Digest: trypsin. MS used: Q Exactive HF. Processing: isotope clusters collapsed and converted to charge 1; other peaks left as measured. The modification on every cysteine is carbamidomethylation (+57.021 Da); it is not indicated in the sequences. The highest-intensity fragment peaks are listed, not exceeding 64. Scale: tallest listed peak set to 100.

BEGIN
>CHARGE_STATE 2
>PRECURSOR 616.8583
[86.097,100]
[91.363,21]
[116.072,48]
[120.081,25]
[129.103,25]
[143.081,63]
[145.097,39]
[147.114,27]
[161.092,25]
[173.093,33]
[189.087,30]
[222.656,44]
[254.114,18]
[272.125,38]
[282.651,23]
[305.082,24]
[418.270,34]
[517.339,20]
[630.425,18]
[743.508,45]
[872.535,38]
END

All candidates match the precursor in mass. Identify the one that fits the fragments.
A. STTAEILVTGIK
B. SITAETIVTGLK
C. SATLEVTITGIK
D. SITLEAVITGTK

STTAEILVTGIK, choice A.

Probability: 99%
Annotated peaks: 86.10 (imm. L/I), 129.10 (y1-H2O), 145.10 (internal-TA-CO), 147.11 (y1), 161.09 (a2), 173.09 (internal-TA), 189.09 (b2), 272.13 (b3-H2O), 418.27 (y4), 517.34 (y5), 630.43 (y6), 743.51 (y7), 872.54 (y8)